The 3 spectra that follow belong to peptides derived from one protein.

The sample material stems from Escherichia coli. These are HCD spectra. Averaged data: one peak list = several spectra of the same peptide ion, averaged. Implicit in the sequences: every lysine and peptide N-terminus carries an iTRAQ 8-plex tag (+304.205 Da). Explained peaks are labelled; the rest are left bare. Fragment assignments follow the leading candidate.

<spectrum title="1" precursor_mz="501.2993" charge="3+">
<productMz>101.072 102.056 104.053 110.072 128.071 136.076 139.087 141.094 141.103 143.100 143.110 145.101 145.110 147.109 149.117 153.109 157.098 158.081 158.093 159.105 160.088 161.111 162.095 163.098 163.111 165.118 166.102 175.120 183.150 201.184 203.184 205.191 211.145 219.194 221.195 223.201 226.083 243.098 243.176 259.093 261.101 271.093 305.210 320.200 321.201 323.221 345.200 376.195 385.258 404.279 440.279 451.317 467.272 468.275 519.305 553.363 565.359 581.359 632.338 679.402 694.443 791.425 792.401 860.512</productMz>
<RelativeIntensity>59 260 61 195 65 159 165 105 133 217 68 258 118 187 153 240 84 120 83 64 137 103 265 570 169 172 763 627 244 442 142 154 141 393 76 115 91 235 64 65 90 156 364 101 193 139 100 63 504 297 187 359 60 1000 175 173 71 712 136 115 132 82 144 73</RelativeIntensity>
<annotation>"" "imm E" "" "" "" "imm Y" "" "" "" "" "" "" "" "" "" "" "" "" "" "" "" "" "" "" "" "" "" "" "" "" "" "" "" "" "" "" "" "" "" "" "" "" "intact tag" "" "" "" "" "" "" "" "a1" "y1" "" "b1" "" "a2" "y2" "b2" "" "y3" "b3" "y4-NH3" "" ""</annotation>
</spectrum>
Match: YLIENNK (99%)

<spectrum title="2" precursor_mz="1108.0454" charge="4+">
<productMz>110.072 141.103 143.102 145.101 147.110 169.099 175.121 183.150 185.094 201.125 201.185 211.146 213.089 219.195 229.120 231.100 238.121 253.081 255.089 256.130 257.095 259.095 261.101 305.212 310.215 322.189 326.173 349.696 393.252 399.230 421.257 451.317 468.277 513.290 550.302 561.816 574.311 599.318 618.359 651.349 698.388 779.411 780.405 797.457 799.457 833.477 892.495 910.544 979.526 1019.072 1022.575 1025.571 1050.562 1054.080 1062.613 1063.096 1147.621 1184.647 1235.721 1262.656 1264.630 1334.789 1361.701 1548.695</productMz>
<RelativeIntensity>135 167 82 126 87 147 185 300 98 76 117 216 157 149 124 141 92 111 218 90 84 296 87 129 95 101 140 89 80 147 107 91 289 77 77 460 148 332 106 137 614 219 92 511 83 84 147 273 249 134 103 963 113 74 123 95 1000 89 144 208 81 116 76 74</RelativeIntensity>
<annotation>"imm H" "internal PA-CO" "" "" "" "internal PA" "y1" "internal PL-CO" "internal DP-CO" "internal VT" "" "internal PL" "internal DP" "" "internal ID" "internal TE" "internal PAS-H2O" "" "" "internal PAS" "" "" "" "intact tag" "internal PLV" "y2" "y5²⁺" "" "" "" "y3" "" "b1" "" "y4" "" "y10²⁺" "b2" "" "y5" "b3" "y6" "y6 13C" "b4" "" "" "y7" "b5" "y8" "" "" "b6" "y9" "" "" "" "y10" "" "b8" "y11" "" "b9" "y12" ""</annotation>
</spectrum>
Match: YMVVIDPLVTETSTFWQNHGESNDVDPASIQTEVFR (99%)

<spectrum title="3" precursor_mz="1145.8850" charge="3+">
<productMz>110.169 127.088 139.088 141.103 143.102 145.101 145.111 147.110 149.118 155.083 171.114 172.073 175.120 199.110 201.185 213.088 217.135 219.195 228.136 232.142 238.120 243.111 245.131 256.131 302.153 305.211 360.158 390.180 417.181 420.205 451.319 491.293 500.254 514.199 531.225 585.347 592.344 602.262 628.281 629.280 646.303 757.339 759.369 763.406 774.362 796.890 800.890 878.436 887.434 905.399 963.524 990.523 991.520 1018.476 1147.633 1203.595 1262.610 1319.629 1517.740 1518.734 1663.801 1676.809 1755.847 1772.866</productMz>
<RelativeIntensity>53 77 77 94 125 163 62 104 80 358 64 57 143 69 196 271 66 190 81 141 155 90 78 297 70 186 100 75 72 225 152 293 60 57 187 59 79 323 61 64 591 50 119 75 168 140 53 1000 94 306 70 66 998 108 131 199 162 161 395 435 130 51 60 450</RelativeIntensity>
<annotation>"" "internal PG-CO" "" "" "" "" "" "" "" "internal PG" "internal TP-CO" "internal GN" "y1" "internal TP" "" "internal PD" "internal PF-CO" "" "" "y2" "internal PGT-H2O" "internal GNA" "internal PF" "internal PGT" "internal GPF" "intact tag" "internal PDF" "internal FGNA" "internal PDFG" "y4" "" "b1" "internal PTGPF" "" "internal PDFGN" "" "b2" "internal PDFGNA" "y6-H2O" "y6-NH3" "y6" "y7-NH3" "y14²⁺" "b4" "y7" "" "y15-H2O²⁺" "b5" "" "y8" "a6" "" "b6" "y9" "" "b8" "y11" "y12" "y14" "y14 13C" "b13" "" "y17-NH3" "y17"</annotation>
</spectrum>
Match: WTGNDIPDFGNAAPGTPTGPFIMQPEGMGR (99%)

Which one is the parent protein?
Formate dehydrogenase, nitrate-inducible, major subunit (fdnG, P24183).

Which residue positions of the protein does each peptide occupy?
YLIENNK (290-296), YMVVIDPLVTETSTFWQNHGESNDVDPASIQTEVFR (578-613), WTGNDIPDFGNAAPGTPTGPFIMQPEGMGR (805-834).

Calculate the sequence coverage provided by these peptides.
Sequence coverage: 73/1015 residues, 7%.